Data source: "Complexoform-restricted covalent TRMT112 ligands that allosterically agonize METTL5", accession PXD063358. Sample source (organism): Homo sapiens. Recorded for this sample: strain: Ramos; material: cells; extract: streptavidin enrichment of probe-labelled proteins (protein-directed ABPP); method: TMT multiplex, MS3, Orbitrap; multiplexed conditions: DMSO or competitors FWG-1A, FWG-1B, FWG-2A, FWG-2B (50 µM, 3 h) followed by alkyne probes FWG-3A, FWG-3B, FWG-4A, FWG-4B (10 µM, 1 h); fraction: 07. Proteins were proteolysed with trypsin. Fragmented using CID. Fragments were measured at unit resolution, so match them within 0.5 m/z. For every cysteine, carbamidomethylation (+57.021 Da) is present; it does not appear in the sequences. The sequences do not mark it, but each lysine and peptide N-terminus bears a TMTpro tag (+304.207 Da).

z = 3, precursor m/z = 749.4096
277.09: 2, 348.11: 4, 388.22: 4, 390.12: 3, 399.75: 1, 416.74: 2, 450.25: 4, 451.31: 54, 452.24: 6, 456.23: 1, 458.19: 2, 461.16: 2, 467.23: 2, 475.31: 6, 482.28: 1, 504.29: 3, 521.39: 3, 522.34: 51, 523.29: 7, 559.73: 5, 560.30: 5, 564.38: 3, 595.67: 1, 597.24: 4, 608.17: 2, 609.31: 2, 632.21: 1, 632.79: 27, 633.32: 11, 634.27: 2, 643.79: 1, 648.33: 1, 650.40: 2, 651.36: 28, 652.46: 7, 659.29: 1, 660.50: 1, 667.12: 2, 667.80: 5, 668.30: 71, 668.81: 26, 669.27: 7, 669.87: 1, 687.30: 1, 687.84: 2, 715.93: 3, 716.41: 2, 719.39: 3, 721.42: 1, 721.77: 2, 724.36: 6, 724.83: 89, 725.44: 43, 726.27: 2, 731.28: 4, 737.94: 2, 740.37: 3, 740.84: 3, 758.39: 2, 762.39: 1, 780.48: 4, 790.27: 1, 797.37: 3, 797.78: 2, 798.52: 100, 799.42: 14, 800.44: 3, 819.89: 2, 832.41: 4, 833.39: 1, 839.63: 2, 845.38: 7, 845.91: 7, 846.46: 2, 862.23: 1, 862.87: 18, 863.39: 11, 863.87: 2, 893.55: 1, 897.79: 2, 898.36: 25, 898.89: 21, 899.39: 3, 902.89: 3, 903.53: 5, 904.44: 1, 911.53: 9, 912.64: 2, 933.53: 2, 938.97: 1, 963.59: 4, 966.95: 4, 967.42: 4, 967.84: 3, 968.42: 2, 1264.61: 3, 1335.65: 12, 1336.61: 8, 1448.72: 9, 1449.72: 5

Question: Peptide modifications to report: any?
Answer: Nope.

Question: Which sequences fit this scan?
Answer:
1) GIPDLYDDAAIFEAK (99%)

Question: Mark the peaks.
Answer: 451.31 (y1+) | 452.24 (y1+ isotope) | 475.31 (b2+) | 504.29 (y2-H2O+) | 522.34 (y2+) | 523.29 (y2+ isotope) | 597.24 (b8++) | 632.79 (b9++) | 651.36 (y3+) | 652.46 (y3+ isotope) | 668.30 (b10++) | 724.83 (b11++) | 798.52 (y4+ or b12++) | 862.87 (b13++) | 898.36 (b14++) | 911.53 (y5+) | 912.64 (y5+ isotope) | 963.59 (b6+) | 1264.61 (b9+) | 1335.65 (b10+) | 1336.61 (b10+ isotope) | 1448.72 (b11+) | 1449.72 (b11+ isotope)

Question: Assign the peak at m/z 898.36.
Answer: The m/z 898.36 peak is b14++, meaning the first 14 residues (GIPDLYDDAAIFEA), charge 2+.

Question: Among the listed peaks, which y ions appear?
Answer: y1, y2, y3 and y5.

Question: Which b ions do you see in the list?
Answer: b2, b6, b8, b9, b10, b11, b13 and b14.

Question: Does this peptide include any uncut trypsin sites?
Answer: It has none.